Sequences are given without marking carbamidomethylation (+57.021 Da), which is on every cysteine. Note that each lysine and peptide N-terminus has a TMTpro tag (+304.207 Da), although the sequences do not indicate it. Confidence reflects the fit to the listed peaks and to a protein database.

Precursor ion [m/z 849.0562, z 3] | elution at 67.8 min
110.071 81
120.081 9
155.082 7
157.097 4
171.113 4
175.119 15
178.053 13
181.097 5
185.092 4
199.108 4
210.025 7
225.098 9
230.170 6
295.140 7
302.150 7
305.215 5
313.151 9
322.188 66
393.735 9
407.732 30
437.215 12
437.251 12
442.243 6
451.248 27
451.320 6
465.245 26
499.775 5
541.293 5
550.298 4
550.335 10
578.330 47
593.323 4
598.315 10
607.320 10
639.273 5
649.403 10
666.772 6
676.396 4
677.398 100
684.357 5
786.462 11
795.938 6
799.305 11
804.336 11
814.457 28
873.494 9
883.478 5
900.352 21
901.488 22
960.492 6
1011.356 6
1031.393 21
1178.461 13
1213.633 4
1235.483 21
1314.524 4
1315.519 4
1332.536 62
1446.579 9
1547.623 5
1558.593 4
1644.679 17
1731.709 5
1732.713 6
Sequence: CIVHSPTNPGFMTCSDDFR - 99%
Chemical formula: C102[13C]7H166N28[15N]2O34S3
Monoisotopic mass: 2544.1520 Da
Mass error: -2.1 ppm
Bond coverage: 17 of 18
Protein: Cleavage stimulation factor subunit 1 (Cstf1, Q99LC2)
Taxon: Mus musculus
Explained peaks: 175.119 is y1, 322.188 is y2, 437.215 is y3, 639.273 is y5, 799.305 is y6, 900.352 is y7, 1031.393 is y8, 1178.461 is y9, 1235.483 is y10, 1332.536 is y11, 666.772 is y11^2+, 1446.579 is y12, 1547.623 is y13, 1644.679 is y14, 1731.709 is y15, 465.245 is b1, 578.330 is b2, 677.398 is b3, 814.457 is b4, 407.732 is b4^2+, 901.488 is b5, 451.248 is b5^2+, 499.775 is b6^2+, 550.298 is b7^2+, 1213.633 is b8, 607.320 is b8^2+, 684.357 is b10^2+, 1314.524 is y11-H2O, 1315.519 is y11-NH3, 883.478 is b5-H2O, 442.243 is b5-H2O^2+, 541.293 is b7-H2O^2+, 598.315 is b8-H2O^2+, 437.251 is a1, 550.335 is a2, 649.403 is a3, 786.462 is a4, 873.494 is a5, 155.082 is internal PG, 157.097 is internal SP-CO, 171.113 is internal PT-CO, 181.097 is internal PT-H2O, 185.092 is internal SP, 199.108 is internal PT, 225.098 is internal HS, 295.140 is internal PTN-H2O, 302.150 is internal PGF, 313.151 is internal PTN, 110.071 is imm H, 120.081 is imm F, 305.215 is cleaved tag, 1732.713 is y15 iso1

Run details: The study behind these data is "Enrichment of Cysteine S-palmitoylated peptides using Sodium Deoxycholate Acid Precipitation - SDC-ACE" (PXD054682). The study's record names Acyrthosiphon pisum and Mus musculus. The sample: material: tissue membrane protein fraction (pooled TMT mix of six tissues); tmt channels: kidney, heart, brain, liver, brown adipose tissue, white adipose tissue (2 replicates each), tissue mixture; extract: SDC-ACE enriched de-palmitoylated peptides; method: TMTpro labelling, high pH RP fractionation, Orbitrap Exploris 480, HCD; fraction: high pH fraction 04. Proteins were proteolysed with trypsin. Acquired with HCD fragmentation.